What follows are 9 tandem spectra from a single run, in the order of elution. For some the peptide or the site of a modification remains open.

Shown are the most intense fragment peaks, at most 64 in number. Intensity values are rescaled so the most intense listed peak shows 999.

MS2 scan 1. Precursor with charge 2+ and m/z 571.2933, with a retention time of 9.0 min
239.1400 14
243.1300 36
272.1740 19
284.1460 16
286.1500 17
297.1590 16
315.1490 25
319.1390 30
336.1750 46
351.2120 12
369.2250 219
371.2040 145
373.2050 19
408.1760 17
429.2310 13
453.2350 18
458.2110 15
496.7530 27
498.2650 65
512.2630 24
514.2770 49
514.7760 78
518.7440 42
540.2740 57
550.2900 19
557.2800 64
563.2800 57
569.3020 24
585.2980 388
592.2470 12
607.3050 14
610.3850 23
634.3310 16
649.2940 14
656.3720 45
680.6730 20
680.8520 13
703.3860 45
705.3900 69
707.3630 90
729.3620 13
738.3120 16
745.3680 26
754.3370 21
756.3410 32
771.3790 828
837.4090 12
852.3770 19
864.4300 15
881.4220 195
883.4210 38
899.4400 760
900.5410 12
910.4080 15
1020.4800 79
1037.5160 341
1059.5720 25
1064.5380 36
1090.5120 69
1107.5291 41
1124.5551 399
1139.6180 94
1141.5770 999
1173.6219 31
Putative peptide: NKQWSEPPR (99%)
PTMs: none; Measured neutral mass: 1140.572 Da
Fragment ions:
mz,ion
272.1740,y2
284.1460,y5-H2O^2
351.2120,y3-H2O
369.2250,y3
371.2040,b3
498.2650,y4
514.2770,y8^2
557.2800,b4
585.2980,y5
756.3410,b6-NH3
771.3790,y6
881.4220,y7-H2O
899.4400,y7
1141.5770,prec

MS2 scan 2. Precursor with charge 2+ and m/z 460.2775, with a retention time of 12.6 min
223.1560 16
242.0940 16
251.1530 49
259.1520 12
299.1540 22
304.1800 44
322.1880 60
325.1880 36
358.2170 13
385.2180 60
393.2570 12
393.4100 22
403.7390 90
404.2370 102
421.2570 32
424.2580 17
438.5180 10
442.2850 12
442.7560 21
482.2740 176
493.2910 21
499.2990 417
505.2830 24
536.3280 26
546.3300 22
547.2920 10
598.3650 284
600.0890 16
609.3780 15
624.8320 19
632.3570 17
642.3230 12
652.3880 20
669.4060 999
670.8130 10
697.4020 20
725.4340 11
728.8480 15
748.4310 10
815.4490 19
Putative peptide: LHAVPNLR (99%)
PTMs: none; Measured neutral mass: 918.540 Da
Fragment ions:
mz,ion
223.1560,a2
251.1530,b2
304.1800,b3-H2O
322.1880,b3
325.1880,PNL internal
385.2180,y3-NH3
403.7390,y7^2
421.2570,b4
424.2580,VPNL internal
482.2740,y4-NH3
499.2990,y4
598.3650,y5
632.3570,b6
652.3880,y6-NH3
669.4060,y6

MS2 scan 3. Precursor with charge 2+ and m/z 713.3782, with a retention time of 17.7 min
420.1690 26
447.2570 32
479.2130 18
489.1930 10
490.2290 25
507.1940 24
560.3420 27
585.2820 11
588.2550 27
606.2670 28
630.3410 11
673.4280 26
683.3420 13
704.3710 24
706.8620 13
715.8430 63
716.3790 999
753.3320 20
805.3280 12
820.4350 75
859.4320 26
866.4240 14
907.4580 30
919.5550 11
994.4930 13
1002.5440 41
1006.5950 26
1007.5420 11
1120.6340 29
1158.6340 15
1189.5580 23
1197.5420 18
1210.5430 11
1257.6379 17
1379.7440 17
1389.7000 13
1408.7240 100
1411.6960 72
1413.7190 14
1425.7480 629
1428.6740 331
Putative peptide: [Gln->pyro-Glu]-QGHNSVFLIKGDK (90%)
PTMs: cyclisation to pyroglutamate on the N-terminus; Measured neutral mass: 1424.742 Da
Fragment ions:
mz,ion
420.1690,b4
447.2570,y4
489.1930,b5-H2O
507.1940,b5
560.3420,y5
588.2550,b6-H2O
606.2670,b6
673.4280,y6
704.3710,prec-H2O^2
753.3320,b7
866.4240,b8
919.5550,y8
1006.5950,y9
1120.6340,y10
1425.7480,prec

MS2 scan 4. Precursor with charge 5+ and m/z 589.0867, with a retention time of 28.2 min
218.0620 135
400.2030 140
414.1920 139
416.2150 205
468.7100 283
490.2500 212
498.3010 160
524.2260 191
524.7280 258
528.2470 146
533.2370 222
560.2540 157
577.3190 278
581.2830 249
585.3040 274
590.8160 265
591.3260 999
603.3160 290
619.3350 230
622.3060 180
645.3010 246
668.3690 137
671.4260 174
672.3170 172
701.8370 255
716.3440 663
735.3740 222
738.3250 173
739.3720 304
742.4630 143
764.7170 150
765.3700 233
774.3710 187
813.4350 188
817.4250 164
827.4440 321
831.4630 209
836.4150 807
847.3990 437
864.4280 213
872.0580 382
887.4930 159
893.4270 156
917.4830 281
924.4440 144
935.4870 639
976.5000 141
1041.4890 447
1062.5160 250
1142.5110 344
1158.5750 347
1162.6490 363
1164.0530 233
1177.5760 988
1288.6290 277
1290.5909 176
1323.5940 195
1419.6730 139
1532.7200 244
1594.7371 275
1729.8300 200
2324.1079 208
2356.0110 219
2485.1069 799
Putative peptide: TLLEC[Carbamidomethyl]GVRPGHGDFLFTGHMHFGEAR (90%)
PTMs: carbamidomethylation on C5; Measured neutral mass: 2940.397 Da
Fragment ions:
mz,ion
645.3010,y11^2
701.8370,y12^2
716.3440,y6
847.3990,y7
872.0580,y23^3
1041.4890,y9
1142.5110,y10
1532.7200,y13-NH3
2485.1069,y22

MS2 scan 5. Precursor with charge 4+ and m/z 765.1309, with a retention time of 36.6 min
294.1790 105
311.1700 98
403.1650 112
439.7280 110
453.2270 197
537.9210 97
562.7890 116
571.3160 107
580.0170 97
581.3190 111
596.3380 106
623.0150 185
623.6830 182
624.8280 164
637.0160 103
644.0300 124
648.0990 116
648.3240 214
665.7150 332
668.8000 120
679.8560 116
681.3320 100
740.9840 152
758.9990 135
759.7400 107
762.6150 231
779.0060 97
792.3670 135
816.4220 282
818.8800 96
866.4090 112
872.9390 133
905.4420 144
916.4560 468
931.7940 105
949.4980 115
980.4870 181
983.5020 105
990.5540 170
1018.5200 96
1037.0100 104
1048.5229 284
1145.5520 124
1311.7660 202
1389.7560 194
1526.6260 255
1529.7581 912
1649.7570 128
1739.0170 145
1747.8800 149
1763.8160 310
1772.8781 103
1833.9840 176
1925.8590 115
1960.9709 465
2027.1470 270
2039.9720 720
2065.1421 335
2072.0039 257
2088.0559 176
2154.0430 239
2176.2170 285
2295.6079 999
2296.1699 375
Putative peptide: AFSDRNTLIIYLDKVSHSEDDC[Carbamidomethyl]LAFK (60%)
Measured neutral mass: 3056.494 Da
Fragment ions:
mz,ion
294.1790,y2
403.1650,b4-H2O
453.2270,b8^2
792.3670,b7
905.4420,b8
1018.5200,b9
1389.7560,b12-H2O
1763.8160,y15
2039.9720,y17

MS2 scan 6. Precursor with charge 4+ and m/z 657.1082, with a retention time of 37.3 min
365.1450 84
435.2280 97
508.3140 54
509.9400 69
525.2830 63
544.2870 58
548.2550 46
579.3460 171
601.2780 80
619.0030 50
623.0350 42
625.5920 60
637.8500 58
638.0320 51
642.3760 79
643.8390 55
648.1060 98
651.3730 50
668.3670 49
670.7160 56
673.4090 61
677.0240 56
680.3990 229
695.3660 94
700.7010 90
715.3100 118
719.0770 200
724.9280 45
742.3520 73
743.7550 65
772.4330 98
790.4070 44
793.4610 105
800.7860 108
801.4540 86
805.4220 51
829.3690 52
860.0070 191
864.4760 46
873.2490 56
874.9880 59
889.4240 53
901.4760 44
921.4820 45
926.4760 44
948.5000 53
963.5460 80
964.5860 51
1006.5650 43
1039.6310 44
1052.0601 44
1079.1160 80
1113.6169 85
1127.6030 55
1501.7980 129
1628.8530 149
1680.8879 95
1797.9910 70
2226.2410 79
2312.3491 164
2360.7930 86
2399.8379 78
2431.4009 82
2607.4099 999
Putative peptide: QPSSAFAAFVKRAPSTWLTAYVVK (90%)
PTMs: none; Measured neutral mass: 2624.404 Da
Fragment ions:
mz,ion
435.2280,TAYV internal
508.3140,y4
579.3460,y5
668.3670,y12^2
680.3990,y6
719.0770,y19^3
742.3520,b8-H2O
800.7860,y22^3
801.4540,y14-H2O^2
860.0070,y15^2
889.4240,b9-H2O
1113.6169,y20^2
1628.8530,b16-H2O
2226.2410,y20

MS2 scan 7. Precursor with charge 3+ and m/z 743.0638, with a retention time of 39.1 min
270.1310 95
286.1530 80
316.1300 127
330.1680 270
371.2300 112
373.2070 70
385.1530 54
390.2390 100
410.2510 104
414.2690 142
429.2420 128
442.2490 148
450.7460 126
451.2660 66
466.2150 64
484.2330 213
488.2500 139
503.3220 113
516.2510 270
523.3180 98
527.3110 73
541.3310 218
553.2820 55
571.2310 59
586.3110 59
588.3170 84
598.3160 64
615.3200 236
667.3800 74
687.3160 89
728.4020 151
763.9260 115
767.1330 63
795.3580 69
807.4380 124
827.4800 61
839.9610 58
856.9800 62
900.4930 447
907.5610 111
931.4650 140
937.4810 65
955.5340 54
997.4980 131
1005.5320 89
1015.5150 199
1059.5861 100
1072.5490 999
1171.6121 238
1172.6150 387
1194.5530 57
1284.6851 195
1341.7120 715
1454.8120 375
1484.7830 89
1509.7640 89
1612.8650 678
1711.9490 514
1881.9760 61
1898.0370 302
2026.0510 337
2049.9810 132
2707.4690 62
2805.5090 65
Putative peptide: EWVTVKLNELELENQNLR (90%)
PTMs: none; Measured neutral mass: 2226.170 Da
Fragment ions:
mz,ion
316.1300,b2
516.2510,b4
598.3160,b10-NH3^2
615.3200,b5
997.4980,y8-H2O
1015.5150,y8
1341.7120,b11
1454.8120,b12
1484.7830,y12
1612.8650,y13
1711.9490,y14

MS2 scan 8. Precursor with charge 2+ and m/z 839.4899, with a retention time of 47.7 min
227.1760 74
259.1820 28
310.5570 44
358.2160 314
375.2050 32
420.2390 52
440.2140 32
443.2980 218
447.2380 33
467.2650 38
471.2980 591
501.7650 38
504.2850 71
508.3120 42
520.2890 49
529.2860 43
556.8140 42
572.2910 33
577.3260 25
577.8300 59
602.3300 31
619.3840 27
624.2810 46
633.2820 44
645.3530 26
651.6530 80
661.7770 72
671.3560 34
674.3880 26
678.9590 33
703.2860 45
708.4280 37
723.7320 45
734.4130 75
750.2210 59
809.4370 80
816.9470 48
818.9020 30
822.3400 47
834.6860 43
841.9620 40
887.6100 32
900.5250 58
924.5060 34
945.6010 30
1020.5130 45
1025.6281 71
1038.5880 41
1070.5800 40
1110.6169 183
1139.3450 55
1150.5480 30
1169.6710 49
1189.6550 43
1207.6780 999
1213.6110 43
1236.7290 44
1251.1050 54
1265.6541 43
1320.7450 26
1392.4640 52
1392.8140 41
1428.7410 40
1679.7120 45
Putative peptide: LPFLYRPRFNARK (75%)
Measured neutral mass: 1676.965 Da
Fragment ions:
mz,ion
358.2160,b3
443.2980,a4
471.2980,b4
734.4130,y11^2
1207.6780,y9
1320.7450,y10

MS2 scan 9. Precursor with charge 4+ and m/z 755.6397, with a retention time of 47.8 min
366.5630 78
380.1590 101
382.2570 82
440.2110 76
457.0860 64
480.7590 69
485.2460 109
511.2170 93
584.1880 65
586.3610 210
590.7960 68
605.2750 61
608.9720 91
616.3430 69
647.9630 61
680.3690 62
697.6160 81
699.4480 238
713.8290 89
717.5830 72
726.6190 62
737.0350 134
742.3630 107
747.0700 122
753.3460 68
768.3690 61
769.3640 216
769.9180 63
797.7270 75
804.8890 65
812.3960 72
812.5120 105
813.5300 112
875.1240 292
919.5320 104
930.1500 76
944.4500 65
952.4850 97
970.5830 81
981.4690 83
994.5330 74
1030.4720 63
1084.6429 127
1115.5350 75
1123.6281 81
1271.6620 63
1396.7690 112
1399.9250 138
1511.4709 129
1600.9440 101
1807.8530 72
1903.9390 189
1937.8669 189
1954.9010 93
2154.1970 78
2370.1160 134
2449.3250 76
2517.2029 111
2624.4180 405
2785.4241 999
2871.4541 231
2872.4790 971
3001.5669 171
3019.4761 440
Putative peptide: FSYSSGHVHLSSENKFQNSAILTIQPK (90%)
PTMs: none; Measured neutral mass: 3018.530 Da
Fragment ions:
mz,ion
380.1590,b3-H2O
586.3610,y5
699.4480,y6
1084.6429,y10
1115.5350,b10
1807.8530,b16
2785.4241,y25
2872.4790,y26

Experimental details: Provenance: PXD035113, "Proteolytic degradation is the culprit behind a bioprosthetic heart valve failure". The sample was sourced from Homo sapiens. The proteins had been digested by trypsin. Instrument of acquisition: maXis.